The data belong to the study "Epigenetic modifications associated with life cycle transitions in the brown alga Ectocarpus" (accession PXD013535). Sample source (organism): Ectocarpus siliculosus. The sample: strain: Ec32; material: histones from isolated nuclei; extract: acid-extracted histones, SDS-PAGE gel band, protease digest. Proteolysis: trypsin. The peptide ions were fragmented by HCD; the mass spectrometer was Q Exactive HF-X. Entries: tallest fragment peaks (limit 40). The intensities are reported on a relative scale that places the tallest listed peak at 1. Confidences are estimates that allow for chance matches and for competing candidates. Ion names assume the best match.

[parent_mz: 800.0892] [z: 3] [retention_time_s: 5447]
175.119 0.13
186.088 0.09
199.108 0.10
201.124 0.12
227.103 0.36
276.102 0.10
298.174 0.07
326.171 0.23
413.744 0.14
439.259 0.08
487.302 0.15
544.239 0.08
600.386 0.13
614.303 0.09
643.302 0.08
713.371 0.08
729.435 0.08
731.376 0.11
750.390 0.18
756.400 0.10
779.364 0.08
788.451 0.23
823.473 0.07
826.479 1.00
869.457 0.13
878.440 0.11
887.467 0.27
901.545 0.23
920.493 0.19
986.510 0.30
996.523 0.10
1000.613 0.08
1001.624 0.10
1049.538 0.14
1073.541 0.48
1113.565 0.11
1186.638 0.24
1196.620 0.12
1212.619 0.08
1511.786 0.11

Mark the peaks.
- 175.119: y1 +R
- 487.302: y5
- 600.386: y6 +L
- 729.435: y7 +E
- 826.479: y8 +P
- 413.744: y8^2
- 986.510: y9 +C(+57.02)
- 1073.541: y10 +S
- 1186.638: y11 +L
- 1511.786: y14 +PEV
- 756.400: y14^2
- 276.102: b3 +AGM(+15.99)
- 731.376: b8
- 887.467: b10 +GV
- 1113.565: b12 +PE
- 1212.619: b13 +V
- 614.303: b7-18
- 713.371: b8-18
- 823.473: b10-64
- 869.457: b10-18
- 199.108: int PE-28
- 201.124: int LS
- 227.103: int PE
- 326.171: int VPE
- 439.259: int PEVL

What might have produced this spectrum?
1. AGM(+15.99)LGSVVGVPEVLSC(+57.02)PELGALAR (almost certain, 99%)

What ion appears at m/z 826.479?
That's y8 at m/z 826.479, in other words the last 8 residues (PELGALAR), charge 1+.

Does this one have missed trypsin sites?
None present.

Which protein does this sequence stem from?
ABC1 atypical kinase-like domain-containing protein (Esi_0018_0015, D7FNF4), residues 541 to 564.